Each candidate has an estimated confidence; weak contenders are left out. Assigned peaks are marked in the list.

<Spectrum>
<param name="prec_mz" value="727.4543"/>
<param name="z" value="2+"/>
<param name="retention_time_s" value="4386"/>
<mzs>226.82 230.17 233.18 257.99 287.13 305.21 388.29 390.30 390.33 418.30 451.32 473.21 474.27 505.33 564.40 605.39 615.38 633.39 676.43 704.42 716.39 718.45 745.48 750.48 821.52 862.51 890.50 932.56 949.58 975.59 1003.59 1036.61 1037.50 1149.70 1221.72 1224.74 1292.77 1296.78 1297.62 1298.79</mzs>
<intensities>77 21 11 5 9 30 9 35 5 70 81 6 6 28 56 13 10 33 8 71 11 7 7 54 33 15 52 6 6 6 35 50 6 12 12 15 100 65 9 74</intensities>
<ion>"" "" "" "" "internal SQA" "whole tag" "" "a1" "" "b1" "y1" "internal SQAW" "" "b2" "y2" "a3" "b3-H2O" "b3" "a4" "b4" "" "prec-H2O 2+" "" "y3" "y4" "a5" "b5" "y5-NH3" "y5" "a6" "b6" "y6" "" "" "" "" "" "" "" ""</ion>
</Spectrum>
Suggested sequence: (+304.21)-ISQAWLK(+304.21) (99%)
Chemical formula: C56[13C]14H114N12[15N]4O16 | Precursor error: -0.6 ppm | Intensity explained: 62% | Backbone bonds with an ion: 6 of 6 | Protein: tRNA 2-selenouridine synthase (selU, Q6MK43) | Neutral mass: 1452.894 Da

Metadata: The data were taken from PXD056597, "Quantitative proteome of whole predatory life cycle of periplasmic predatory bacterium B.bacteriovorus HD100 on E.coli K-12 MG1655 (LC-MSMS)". Sample organism: Bdellovibrio bacteriovorus HD100. Experimental condition: strain: HD100 and K-12 MG1655; material: cell pellet; genotype: wild type; medium: Ca/HEPES buffer. Digested with trypsin. The mass spectrometer was Orbitrap Fusion Lumos.